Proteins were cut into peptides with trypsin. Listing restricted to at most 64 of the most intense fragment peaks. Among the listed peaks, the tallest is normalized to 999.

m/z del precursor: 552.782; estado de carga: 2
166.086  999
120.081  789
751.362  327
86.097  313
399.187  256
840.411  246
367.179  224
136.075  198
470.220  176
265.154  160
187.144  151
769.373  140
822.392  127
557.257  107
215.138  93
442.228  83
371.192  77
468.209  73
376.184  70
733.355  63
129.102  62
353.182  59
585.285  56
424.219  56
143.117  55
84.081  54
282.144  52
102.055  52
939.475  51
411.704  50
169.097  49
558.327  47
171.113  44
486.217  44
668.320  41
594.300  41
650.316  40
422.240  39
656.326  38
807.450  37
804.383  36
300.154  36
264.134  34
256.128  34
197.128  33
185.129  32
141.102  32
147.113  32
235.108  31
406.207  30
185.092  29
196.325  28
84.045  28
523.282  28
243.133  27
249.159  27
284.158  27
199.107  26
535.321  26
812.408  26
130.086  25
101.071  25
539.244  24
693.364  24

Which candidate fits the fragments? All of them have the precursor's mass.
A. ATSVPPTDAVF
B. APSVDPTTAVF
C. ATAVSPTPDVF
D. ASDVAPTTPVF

Answer: B
Counting the matched b and y ions gives 5 for A, 9 for B, 4 for C and 4 for D.

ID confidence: almost certain
Ion assignments: imm F at 120.08, a2 at 141.10, int(AV-CO) at 143.12, y1 at 166.09, b2 at 169.10, int(AV) at 171.11, int(PS) at 185.09, int(PT) at 199.11, b3 at 256.13, y2 at 265.15, int(PTT-H2O) at 282.14, int(PSV) at 284.16, int(PTT) at 300.15, int(PTTA) at 371.19, int(PSVD) at 399.19, a5 at 442.23, b5 at 470.22, b7-H2O at 650.32, b7 at 668.32, b8-H2O at 751.36, b8 at 769.37, a9 at 812.41, b9-H2O at 822.39, b9 at 840.41, b10 at 939.48